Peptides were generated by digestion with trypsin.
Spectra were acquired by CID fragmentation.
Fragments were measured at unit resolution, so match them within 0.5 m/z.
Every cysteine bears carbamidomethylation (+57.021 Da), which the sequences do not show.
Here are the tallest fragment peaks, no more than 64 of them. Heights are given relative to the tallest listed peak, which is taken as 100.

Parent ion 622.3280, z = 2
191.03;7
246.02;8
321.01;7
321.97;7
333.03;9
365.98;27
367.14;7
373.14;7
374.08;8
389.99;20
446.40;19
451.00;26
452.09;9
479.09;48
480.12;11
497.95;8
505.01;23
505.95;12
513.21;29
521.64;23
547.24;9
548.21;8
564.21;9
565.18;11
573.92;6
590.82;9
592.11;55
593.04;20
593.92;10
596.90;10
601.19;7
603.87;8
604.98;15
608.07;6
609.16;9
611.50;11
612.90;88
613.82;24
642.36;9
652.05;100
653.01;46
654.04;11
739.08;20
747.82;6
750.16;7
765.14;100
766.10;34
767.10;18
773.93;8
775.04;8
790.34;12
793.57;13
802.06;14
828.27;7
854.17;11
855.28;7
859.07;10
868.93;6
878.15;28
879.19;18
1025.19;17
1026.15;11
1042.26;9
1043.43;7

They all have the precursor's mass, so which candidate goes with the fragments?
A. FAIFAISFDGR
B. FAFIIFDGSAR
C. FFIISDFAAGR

B = FAFIIFDGSAR. Count the b and y ions that match: 5 for A, 14 for B and 3 for C.

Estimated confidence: near certain
Ions assigned: 191.03 [a2] | 246.02 [y2] | 333.03 [y3] | 365.98 [b3] | 367.14 [b3 isotope] | 374.08 [y7-H2O^2+] | 389.99 [y4] | 451.00 [a4] | 479.09 [b4] | 480.12 [b4 isotope] | 505.01 [y5] | 513.21 [y9^2+] | 592.11 [b5] | 593.04 [b5 isotope] | 612.90 [parent-H2O^2+] | 652.05 [y6] | 653.01 [y6 isotope] | 739.08 [b6] | 765.14 [y7] | 766.10 [y7 isotope] | 854.17 [b7] | 855.28 [b7 isotope] | 878.15 [y8] | 879.19 [y8 isotope] | 1025.19 [y9] | 1026.15 [y9 isotope]